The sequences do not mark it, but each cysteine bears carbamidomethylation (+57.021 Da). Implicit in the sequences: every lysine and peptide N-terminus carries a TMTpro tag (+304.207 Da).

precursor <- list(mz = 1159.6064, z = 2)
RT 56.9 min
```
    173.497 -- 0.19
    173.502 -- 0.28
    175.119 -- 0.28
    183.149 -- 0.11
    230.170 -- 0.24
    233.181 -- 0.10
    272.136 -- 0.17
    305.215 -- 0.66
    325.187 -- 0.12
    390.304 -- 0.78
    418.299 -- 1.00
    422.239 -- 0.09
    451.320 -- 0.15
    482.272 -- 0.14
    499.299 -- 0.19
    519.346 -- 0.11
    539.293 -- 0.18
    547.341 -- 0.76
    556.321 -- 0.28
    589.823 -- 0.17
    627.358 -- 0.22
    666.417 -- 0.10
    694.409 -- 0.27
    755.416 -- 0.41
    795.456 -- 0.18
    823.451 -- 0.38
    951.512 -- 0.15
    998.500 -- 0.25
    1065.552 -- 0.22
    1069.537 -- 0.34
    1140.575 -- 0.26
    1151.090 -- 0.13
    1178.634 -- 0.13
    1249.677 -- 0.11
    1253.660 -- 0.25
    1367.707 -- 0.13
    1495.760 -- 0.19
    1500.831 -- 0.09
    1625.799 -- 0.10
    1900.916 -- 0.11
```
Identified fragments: 175.12 y_1+ | 499.30 y_4+ | 556.32 y_5+ | 627.36 y_6+ | 755.42 y_7+ | 998.50 y_9+ | 1069.54 y_10+ | 1140.58 y_11+ | 1253.66 y_12+ | 1367.71 y_13+ | 1495.76 y_14+ | 1900.92 y_17+ | 418.30 b_1+ | 547.34 b_2+ | 694.41 b_3+ | 823.45 b_4+ | 951.51 b_5+ | 1065.55 b_6+ | 1178.63 b_7+ | 1249.68 b_8+ | 272.14 y_2-NH3+ | 482.27 y_4-NH3+ | 539.29 y_5-NH3+ | 390.30 a_1+ | 519.35 a_2+ | 666.42 a_3+ | 795.46 a_4+ | 1151.09 p-NH3++ | 325.19 internal PIN | 305.22 tag ion
Leading candidate: IEFEQNLAANEQAGPINR (99%)
PTMs: only the fixed ones
Elemental formula: C94[13C]7H161N27[15N]2O33
Precursor mass error: -0.2 ppm
Explained intensity: 85%
Protein: E3 ubiquitin-protein ligase BRE1B (Rnf40, Q8CJB9)
Residues: 465-482
Species: Rattus norvegicus

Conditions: In terms of species, the sample is from Rattus norvegicus. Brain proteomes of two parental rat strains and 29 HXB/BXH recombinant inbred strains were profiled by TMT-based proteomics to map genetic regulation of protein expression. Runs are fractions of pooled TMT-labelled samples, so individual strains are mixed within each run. The digestion used trypsin. Acquisition details: instrument Orbitrap Fusion, fragmentation HCD.